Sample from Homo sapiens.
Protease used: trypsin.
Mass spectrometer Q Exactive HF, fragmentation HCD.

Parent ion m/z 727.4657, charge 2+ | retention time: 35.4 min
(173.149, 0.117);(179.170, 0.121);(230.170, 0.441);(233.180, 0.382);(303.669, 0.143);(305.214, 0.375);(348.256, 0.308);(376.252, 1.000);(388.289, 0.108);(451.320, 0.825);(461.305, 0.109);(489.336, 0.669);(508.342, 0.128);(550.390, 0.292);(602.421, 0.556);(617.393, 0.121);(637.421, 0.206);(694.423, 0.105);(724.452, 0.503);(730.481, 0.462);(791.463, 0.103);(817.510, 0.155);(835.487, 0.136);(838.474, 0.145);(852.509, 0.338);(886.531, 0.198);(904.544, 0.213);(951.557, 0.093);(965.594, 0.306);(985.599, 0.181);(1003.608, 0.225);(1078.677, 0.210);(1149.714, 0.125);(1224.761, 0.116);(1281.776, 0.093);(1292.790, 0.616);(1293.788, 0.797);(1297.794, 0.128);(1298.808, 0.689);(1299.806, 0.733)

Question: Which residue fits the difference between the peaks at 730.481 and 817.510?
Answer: For a gap of 87.029, the match is serine (S), with residue mass 87.032.

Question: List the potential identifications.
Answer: [TMTpro]-ALLQSSVK[TMTpro] [high]

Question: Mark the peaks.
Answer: 305.214 tag ion | 348.256 a1 | 376.252 b1 | 451.320 y1 | 489.336 b2 | 550.390 y2 | 602.421 b3 | 637.421 y3 | 724.452 y4 | 730.481 b4 | 817.510 b5 | 835.487 y5-NH3 | 852.509 y5 | 886.531 b6-H2O | 904.544 b6 | 965.594 y6 | 985.599 b7-H2O | 1003.608 b7 | 1078.677 y7

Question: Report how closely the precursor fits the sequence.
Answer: Theory gives m/z 727.4653; the error is then +0.5 ppm.

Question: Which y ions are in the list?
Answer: y1, y2, y3, y4, y5, y6 and y7.

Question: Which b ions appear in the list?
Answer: b1, b2, b3, b4, b5, b6 and b7.

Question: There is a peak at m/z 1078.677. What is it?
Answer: m/z 1078.677, ion y7, the last 7 residues (LLQSSVK), charge 1+.